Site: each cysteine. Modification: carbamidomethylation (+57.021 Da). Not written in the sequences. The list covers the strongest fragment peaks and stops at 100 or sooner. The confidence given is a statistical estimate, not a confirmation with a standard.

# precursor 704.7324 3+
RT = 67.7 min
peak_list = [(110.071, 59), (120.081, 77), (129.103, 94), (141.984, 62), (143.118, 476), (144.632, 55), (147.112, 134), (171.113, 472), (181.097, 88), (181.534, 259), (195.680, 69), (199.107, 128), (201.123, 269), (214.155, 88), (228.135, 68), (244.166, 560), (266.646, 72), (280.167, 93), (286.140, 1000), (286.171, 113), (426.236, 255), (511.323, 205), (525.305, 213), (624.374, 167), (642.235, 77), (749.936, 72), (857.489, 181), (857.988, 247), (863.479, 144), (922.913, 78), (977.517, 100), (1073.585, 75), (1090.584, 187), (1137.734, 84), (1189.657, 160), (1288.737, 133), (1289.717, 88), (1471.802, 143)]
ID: GLDIPTVQVVINHNTPGLPK (prob. 99%)
Molecular formula: C95H158N26O28
Theoretical neutral mass: 2111.1739 Da
Precursor mass error: +0.7 ppm
Intensity explained: 73%
From protein: Probable ATP-dependent RNA helicase DDX49 (Ddx49, Q4FZF3)
Order not shown by the fragments: G1-L2, P5-Q8, V9-I11, H13-T15, P16-L18
Explained peaks:
mz,ion
110.071,imm. H
129.103,y1-H2O+
143.118,a2+
147.112,y1+
171.113,b2+
181.097,int(PT-H2O)
199.107,int(PT)
201.123,int(TV)
228.135,int(VQ)
244.166,y2+
286.140,b3+
426.236,int(PTVQ)
511.323,y5+
525.305,int(PTVQV)
624.374,int(PTVQVV)
857.489,y16++
857.988,y16++ isotope
863.479,y8+
977.517,y9+
1288.737,y12+

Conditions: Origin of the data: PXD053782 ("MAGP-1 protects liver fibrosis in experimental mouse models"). The material is from Mus musculus. The protease here was trypsin. How were the spectra acquired? On LTQ Orbitrap Elite, using HCD.